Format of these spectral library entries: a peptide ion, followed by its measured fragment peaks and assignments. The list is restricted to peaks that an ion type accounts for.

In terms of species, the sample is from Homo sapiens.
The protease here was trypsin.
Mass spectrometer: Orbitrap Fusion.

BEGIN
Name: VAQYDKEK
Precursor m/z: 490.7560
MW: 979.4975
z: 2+
m/z & I & ion \\
881.440 & 49 & y7 \\
810.404 & 42 & y6 \\
793.383 & 51 & y6-NH3 \\
682.346 & 80 & y5 \\
519.284 & 32 & y4 \\
441.223 & 41 & y7 2+ \\
404.247 & 26 & y3 \\
397.195 & 58 & y6-NH3 2+ \\
171.114 & 41 & b2 \\
147.113 & 28 & y1 \\
143.118 & 74 & a2 \\
136.076 & 15 & imm(Y) \\
130.087 & 27 & y1-NH3 \\
129.102 & 100 & y1-H2O \\
END
Assignment confidence: high

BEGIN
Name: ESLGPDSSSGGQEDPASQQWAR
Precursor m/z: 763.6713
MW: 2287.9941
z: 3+
m/z & I & ion \\
1058.507 & 18 & y9 \\
943.481 & 100 & y8 \\
925.475 & 9 & y8-H2O \\
846.427 & 25 & y7 \\
775.390 & 62 & y6 \\
688.358 & 24 & y5 \\
668.297 & 12 & b7-H2O \\
599.266 & 7 & b6 \\
560.299 & 21 & y4 \\
472.245 & 59 & y8 2+ \\
463.238 & 11 & y8-H2O 2+ \\
432.239 & 19 & y3 \\
312.158 & 14 & b3-H2O \\
270.110 & 8 & internal-GPD \\
246.159 & 12 & y2 \\
217.082 & 10 & b2 \\
216.099 & 7 & internal-SQ \\
213.087 & 7 & internal-PD \\
199.073 & 10 & b2-H2O \\
186.088 & 8 & internal-GQ \\
175.119 & 20 & y1 \\
169.098 & 11 & internal-PA \\
141.103 & 11 & internal-PA-CO \\
END
Assignment confidence: high

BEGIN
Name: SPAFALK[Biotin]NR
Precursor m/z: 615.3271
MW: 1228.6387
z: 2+
m/z & I & ion \\
1045.566 & 49 & y7 \\
974.531 & 72 & y6 \\
827.466 & 100 & y5 \\
756.426 & 67 & y4 \\
643.341 & 51 & y3 \\
563.299 & 11 & y8-NH3 2+ \\
474.241 & 15 & b5 \\
403.206 & 11 & b4 \\
375.204 & 15 & a4 \\
289.164 & 14 & y2 \\
256.130 & 80 & b3 \\
238.120 & 16 & b3-H2O \\
185.093 & 43 & b2 \\
175.120 & 28 & y1 \\
169.097 & 17 & internal-PA \\
157.098 & 37 & a2 \\
120.081 & 26 & imm(F) \\
END
Assignment confidence: fairly high